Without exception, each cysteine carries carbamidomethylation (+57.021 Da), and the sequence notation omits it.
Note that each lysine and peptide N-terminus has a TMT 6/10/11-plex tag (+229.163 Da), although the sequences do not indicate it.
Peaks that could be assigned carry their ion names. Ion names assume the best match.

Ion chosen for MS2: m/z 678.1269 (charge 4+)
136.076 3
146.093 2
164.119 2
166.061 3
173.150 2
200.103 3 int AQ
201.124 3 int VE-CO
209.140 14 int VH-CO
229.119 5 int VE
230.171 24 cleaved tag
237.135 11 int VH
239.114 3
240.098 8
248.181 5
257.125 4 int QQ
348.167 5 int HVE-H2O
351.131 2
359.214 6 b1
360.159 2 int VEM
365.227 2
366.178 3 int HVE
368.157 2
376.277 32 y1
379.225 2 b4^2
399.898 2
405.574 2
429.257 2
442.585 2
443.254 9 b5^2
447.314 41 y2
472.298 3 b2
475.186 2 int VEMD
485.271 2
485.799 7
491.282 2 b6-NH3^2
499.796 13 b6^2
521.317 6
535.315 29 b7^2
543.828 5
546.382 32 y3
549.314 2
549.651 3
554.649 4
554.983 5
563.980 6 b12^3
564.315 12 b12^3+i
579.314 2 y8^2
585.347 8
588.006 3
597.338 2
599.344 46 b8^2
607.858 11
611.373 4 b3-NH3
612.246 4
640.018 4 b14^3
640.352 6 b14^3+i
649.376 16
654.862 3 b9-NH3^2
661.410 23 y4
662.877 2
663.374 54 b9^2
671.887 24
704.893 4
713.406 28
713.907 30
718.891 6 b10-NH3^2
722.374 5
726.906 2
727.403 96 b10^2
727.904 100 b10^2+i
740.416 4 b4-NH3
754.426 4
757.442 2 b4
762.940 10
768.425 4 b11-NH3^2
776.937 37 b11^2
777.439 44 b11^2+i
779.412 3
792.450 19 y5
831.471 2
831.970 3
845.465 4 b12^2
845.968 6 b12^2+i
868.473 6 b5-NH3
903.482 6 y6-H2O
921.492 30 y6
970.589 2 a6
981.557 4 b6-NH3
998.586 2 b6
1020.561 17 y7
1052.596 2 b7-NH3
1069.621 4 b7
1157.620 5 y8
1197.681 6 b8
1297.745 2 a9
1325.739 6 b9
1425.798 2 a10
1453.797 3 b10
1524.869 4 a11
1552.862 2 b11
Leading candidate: ELREQLAQQQVHVEMDVAK
Match confidence: 0.99
Mods: only the fixed ones; Elemental formula: C111[13C]8H199N31[15N]2O36S; Precursor error: +3.7 ppm; Explained intensity: 78%; Bonds covered: 17 of 18; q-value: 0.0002; From protein: Glial fibrillary acidic protein (Gfap, P03995); Location: 207-225; Species: Mus musculus; Observed mass: 2708.478 Da

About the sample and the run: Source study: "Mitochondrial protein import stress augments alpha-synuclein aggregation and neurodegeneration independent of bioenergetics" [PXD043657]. Organism(s): Mus musculus. Experimental condition: material: spinal cord, Triton X-100 insoluble fraction; extract: 0.5% Triton X-100 insoluble fraction. The peptides come from proteins digested with trypsin. MS used: Orbitrap Fusion Lumos.